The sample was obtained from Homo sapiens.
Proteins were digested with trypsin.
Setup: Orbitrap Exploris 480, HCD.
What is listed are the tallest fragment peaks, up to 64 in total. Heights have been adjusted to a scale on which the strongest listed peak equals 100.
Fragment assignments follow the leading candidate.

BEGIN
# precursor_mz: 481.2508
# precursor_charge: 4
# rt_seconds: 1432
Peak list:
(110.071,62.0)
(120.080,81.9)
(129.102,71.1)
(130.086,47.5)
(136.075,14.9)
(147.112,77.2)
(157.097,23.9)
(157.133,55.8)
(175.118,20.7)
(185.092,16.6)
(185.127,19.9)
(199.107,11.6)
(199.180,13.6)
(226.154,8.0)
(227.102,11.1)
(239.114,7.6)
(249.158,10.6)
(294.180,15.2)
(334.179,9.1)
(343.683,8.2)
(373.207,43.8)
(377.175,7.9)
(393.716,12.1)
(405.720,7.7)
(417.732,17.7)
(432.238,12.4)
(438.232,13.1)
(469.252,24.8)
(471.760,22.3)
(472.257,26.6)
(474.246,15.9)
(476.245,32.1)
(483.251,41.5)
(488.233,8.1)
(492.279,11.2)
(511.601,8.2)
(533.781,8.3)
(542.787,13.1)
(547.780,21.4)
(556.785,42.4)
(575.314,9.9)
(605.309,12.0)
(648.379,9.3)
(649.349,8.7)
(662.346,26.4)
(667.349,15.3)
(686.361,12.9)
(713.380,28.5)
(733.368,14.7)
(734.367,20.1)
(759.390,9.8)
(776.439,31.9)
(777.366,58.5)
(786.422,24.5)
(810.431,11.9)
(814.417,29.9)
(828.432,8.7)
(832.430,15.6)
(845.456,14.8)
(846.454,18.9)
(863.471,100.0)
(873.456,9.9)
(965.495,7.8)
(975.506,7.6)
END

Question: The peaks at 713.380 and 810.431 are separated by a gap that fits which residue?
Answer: Gap 97.051: proline (P), residue mass 97.053.

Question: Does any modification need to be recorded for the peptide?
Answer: No modification to report.

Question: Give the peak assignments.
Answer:
  147.112 y1
  373.207 y3
  488.233 y4
  713.380 y6
  810.431 y7
  405.720 y7 2+
  239.114 b2
  417.732 b7 2+
  965.495 b8
  483.251 b8 2+
  556.785 b9 2+
  605.309 b10 2+
  129.102 y1-H2O
  130.086 y1-NH3
  474.246 b8-H2O 2+
  547.780 b9-H2O 2+
  438.232 internal PPKD
  110.071 immonium H
  120.080 immonium F

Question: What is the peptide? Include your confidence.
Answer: {"HTQIRPTMFPPKDPEK": "99%"}

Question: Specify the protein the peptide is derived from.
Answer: RNA cytosine C(5)-methyltransferase NSUN2 (NSUN2, Q08J23), residues 385 to 400.

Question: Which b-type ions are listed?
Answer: b2, b7, b8, b9 and b10.